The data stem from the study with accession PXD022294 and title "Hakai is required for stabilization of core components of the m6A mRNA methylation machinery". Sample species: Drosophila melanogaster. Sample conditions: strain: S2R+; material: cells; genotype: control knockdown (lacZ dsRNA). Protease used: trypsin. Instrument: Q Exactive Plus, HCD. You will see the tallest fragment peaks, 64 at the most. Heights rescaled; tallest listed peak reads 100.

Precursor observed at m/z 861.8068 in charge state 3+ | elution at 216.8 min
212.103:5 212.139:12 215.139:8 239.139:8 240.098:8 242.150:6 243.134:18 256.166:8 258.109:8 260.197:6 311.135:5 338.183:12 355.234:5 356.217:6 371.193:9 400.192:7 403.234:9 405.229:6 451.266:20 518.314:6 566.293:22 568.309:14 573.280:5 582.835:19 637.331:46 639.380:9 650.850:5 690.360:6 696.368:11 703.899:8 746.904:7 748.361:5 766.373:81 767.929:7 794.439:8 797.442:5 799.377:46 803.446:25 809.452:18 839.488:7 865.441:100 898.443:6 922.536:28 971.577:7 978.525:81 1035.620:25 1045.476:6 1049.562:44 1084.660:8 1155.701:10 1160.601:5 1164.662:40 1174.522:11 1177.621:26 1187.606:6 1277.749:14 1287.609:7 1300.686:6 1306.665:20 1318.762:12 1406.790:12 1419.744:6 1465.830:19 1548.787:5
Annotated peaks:
m/z 338.183: y2 +YR
m/z 451.266: y3 +L
m/z 566.293: y4 +D
m/z 637.331: y5 +A
m/z 766.373: y6 +E
m/z 865.441: y7 +V
m/z 978.525: y8 +L
m/z 1049.562: y9 +A
m/z 1177.621: y10 +Q
m/z 1306.665: y11 +E
m/z 1419.744: y12 +I
m/z 1548.787: y13 +E
m/z 568.309: b5
m/z 696.368: b6 +Q
m/z 809.452: b7 +L
m/z 405.229: b7^2+
m/z 922.536: b8 +L
m/z 1035.620: b9 +I
m/z 518.314: b9^2+
m/z 1164.662: b10 +E
m/z 582.835: b10^2+
m/z 1277.749: b11 +I
m/z 639.380: b11^2+
m/z 1406.790: b12 +E
m/z 703.899: b12^2+
m/z 767.929: b13^2+ +Q
m/z 803.446: b14^2+ +A
m/z 748.361: y6-H2O
m/z 1160.601: y10-NH3
m/z 794.439: b14-H2O^2+
m/z 212.103: internal PN
m/z 215.139: internal IE-CO
m/z 240.098: internal EQ-H2O
m/z 242.150: internal IQ
m/z 243.134: internal IE
m/z 258.109: internal EQ
m/z 355.234: internal IQL
m/z 356.217: internal LIE
m/z 371.193: internal IEQ
Likeliest peptide: KDPNIQLLIEIEQALVEADLYR 99%
Mods: none; Theoretical neutral mass: 2582.3956 Da; Backbone bonds with an ion: 16 of 21; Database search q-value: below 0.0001; Species: Drosophila melanogaster; Measured neutral mass: 2582.399 Da; Residues the ladder does not order: K1-I5, Y21-R22